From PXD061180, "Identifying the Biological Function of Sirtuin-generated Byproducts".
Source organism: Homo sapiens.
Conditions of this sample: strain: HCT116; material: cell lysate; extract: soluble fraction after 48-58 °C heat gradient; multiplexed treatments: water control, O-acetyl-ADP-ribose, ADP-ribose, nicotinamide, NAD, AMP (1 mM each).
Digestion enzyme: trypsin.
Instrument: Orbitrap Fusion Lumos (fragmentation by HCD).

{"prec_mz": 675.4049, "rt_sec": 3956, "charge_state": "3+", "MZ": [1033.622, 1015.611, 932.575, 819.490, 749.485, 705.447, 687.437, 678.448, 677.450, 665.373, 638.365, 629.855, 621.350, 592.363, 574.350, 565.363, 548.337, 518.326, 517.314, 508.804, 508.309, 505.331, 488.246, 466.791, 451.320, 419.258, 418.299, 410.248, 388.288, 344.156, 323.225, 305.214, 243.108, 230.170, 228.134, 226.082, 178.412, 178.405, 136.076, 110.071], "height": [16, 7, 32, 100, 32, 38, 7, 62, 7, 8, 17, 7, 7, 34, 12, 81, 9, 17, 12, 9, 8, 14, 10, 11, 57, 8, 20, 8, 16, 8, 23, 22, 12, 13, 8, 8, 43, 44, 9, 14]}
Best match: (+304.21)-LSSLNLTNQALNK(+304.21)
How sure: 99%
Alternatives: none
PTMs: a TMTpro tag on the N-terminus and a TMTpro tag on K13
Chemical formula: C76[13C]14H156N20[15N]4O27
Calculated monoisotopic mass: 2023.1923 Da
Bond coverage: 11 of 12
Source protein: C2 domain-containing protein 5 (C2CD5, Q86YS7)
Protein positions: 733-745
Precursor neutral mass: 2023.193 Da
Fragment annotation: internal LN = 228.134, internal NQ = 243.108, tag ion = 305.214, internal TNQ = 344.156, b1 = 418.299, y1 = 451.320, b2 = 505.331, y2-NH3 = 548.337, y2 = 565.363, b3-H2O = 574.350, b3 = 592.363, a4 = 677.450, y3 = 678.448, b4-H2O = 687.437, b4 = 705.447, y4 = 749.485, b5 = 819.490, b6 = 932.575, b7-H2O = 1015.611, b7 = 1033.622